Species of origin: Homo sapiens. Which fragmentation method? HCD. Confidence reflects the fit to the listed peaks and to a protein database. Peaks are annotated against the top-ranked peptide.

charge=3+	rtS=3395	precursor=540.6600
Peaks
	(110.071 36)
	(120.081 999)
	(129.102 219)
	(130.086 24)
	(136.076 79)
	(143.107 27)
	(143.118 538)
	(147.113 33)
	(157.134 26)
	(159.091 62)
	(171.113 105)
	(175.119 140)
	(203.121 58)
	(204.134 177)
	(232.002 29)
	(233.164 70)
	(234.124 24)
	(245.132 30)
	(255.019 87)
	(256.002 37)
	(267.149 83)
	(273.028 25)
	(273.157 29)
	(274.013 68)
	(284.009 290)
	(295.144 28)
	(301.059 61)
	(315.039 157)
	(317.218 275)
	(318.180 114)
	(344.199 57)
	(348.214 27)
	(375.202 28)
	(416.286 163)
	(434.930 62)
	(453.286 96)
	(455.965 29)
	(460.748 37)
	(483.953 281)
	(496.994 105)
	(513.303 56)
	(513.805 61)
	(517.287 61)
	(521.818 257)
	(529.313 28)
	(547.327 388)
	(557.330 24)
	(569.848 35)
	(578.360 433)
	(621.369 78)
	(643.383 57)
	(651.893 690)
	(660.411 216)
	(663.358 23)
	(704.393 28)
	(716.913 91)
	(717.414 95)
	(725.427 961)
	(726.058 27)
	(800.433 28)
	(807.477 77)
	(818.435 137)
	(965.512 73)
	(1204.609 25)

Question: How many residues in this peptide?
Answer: The peptide has 13 residues.

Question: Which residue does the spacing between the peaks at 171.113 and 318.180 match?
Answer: The observed gap, 147.067, agrees with the residue mass of phenylalanine (F), 147.068.

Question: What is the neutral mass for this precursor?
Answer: Multiplying (m/z − 1.00728) by 3 gives a neutral mass of 1618.958 Da.

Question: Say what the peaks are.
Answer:
y1 175.119
y5 621.369
y7++ 453.286
y8++ 521.818
y9++ 578.360
y10++ 651.893
y10+++ 434.930
y11++ 725.427
y11+++ 483.953
b2 171.113
b3 318.180
y4-NH3 547.327
y8-NH3++ 513.303
y9-NH3++ 569.848
y10-NH3++ 643.383
y11-NH3++ 716.913
a2 143.118
int. FF-CO 267.149
int. FF 295.144
imm. H 110.071
imm. F 120.081
imm. Y 136.076
y8-NH3++ 13C 513.805
y11-NH3++ 13C 717.414

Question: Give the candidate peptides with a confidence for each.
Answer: GLFFLHKRGIIYR (strong, 90%)